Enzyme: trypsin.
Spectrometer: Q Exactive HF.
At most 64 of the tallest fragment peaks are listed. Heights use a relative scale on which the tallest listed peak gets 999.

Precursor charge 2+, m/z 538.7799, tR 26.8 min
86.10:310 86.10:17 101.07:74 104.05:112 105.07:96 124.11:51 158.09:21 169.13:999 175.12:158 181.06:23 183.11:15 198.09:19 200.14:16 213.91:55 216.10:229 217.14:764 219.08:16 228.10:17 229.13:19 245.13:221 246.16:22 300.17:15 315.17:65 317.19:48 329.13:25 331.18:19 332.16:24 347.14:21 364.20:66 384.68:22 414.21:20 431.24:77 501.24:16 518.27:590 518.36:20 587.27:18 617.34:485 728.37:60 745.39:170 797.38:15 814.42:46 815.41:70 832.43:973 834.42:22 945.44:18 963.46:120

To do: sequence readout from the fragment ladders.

Converting the precursor at m/z 538.7799 (2+) to neutral mass gives 1075.545 Da.

Start at 19.018 (water plus a proton) and follow the y series from the C-terminus:
y1 175.12: +156.10 = R
y2 246.16: +71.04 = A
y3 317.19: +71.03 = A
y4 431.24: +114.05 = N
y5 518.27: +87.03 = S
y6 617.34: +99.07 = V
y7 745.39: +128.05 = Q
y8 832.43: +87.04 = S
y9 963.46: +131.03 = M
Final y -> MH+: 113.09 = L/I

With a proton (1.007) as the starting point, the b ladder from the N-terminus reads:
b2 245.13: +244.12 = perhaps F + P, or L/I + M (order unknown)
b3 332.16: +87.03 = S

Match = LMSQVSNAAR, mass (calc.) = 1075.544 Da. Note that the steps do not separate L from I.

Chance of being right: 0.99
Peak annotations: 175.12 [y1 +R] | 246.16 [y2 +A] | 317.19 [y3 +A] | 431.24 [y4 +N] | 518.27 [y5 +S] | 617.34 [y6 +V] | 745.39 [y7 +Q] | 832.43 [y8 +S] | 963.46 [y9 +M] | 245.13 [b2 +LM] | 332.16 [b3 +S] | 158.09 [y1-NH3] | 229.13 [y2-NH3] | 300.17 [y3-NH3] | 414.21 [y4-NH3] | 501.24 [y5-NH3] | 728.37 [y7-NH3] | 364.20 [y7-H2O(2+)] | 814.42 [y8-H2O] | 217.14 [a2] | 198.09 [int SQ-H2O] | 216.10 [int SQ] | 219.08 [int MS] | 315.17 [int SQV] | 329.13 [int MSQ-H2O] | 347.14 [int MSQ] | 86.10 [imm. L/I] | 101.07 [imm. Q] | 104.05 [imm. M]